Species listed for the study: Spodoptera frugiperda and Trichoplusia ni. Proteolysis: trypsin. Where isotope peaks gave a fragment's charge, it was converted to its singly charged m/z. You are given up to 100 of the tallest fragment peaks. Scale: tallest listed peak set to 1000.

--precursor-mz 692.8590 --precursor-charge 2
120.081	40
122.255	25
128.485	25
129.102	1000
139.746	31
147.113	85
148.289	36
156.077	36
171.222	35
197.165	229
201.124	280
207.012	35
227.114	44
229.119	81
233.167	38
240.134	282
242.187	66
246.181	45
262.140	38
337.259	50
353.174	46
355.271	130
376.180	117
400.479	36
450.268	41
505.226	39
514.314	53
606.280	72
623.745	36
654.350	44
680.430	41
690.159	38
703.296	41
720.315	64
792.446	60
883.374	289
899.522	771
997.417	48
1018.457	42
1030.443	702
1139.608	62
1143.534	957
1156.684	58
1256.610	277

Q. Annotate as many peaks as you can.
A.
ion	m/z
Imm-F	120.081
y1-H2O+	129.102
y1+	147.113
b2+	242.187
y2+	262.140
b3-H2O+	337.259
b3+	355.271
y3+	376.180
y4+	505.226
y5+	606.280
y6-NH3+	703.296
y6+	720.315
y7+	883.374
y8+	1030.443
y9+	1143.534
y10+	1256.610

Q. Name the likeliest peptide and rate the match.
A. KIIFYNTENDK
Reliability: 0.99
Could also be: none

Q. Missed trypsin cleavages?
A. Missed cleavage count: 1; located after K1.

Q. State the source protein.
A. Rho-associated protein kinase let-502 (LOC118273703, A0A9R0DTQ2, Spodoptera frugiperda), residues 1138 to 1148; number of other genes with the same peptide: 1.